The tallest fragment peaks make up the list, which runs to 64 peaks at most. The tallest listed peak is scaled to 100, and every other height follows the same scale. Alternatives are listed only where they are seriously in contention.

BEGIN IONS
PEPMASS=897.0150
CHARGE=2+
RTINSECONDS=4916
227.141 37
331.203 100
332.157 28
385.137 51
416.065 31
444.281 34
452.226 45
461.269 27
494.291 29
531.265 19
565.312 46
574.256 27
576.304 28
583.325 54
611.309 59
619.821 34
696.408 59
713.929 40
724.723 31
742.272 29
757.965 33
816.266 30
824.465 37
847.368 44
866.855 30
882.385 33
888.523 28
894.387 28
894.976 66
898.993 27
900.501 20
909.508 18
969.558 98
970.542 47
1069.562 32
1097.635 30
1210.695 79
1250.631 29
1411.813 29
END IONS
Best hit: (+26)-WGISLLQPVDTILPSK, low
Precursor neutral mass: 1792.015 Da
Fragment annotation:
| m/z | ion |
|---|---|
| 331.203 | y3+ |
| 444.281 | y4+ |
| 452.226 | b4-H2O+ |
| 565.312 | b5-H2O+ |
| 583.325 | b5+ |
| 696.408 | b6+ |
| 824.465 | b7+ |
| 969.558 | y9+ |
| 1097.635 | y10+ |
| 1210.695 | y11+ |

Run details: This sample is of Arabidopsis thaliana origin. Conditions of this sample: extract: IgG bead affinity purification, in-gel tryptic digest. Proteins were proteolysed with trypsin. Mass spectrometer: maXis.